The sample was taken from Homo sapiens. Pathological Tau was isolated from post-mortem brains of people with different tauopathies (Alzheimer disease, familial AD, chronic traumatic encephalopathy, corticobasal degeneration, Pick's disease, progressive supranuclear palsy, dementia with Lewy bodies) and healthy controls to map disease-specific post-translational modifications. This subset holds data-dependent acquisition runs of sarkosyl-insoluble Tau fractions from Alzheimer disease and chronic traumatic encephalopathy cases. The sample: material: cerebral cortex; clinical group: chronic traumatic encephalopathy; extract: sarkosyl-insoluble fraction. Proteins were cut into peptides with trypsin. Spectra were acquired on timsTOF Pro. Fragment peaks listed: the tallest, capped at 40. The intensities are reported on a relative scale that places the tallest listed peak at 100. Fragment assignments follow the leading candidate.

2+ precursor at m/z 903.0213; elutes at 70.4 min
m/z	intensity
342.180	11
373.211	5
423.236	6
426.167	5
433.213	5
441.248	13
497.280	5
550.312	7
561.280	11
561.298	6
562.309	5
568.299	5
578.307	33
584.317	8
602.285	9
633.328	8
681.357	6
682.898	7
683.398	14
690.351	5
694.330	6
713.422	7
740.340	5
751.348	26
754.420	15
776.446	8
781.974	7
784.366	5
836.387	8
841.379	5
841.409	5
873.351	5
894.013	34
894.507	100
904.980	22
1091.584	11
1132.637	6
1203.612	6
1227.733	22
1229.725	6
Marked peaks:
* 776.446 = y7
* 1227.733 = y11
* 682.898 = y12^2
* 781.974 = y14^2
* 342.180 = b3
* 441.248 = b4
* 578.307 = b5
* 423.236 = b4-18
* 561.280 = b5-17
* 550.312 = a5
* 894.013 = p-18^2
* 894.507 = p-17^2
Candidates:
1. QNVVHPQLLSLTSQLK (confidence 0.80)
Measured neutral mass: 1804.028 Da